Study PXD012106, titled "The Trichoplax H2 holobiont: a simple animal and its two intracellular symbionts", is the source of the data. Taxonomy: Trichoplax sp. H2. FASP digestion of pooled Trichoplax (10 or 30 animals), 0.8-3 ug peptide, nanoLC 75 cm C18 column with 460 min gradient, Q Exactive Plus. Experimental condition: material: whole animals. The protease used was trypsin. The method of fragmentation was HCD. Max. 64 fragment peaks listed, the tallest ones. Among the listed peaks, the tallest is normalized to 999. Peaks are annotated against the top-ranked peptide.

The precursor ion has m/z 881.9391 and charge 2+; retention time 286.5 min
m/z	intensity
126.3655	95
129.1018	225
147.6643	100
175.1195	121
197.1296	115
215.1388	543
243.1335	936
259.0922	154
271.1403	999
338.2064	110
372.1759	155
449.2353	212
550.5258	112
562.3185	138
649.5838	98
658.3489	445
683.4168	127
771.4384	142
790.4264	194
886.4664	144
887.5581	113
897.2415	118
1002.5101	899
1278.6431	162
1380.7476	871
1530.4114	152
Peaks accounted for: y1-H2O+ 129.1018; a2+ 215.1388; b2+ 243.1335; internal EE 259.0922; b3-H2O+ 338.2064; internal LEE 372.1759; y4+ 449.2353; y5+ 562.3185; y7+ 790.4264; y9+ 1002.5101
Hits:
1. ELLEEFPDIDISSQK [probable]
Chemical formula: C78H123N17O29; Error: -2.0 ppm; Backbone bonds with an ion: 5 of 14; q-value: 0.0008; Order not shown by the fragments: E1-L2, L3-F6, P7-D8, I9-D10, S12-K15
Looks chimeric with: GVNLPNAIVDLPAVSER (2+, m/z 882.49): y1+ 175.1195; b3+ 271.1403; y6+ 658.3489; y7+ 771.4384; y8+ 886.4664; y13+ 1380.7476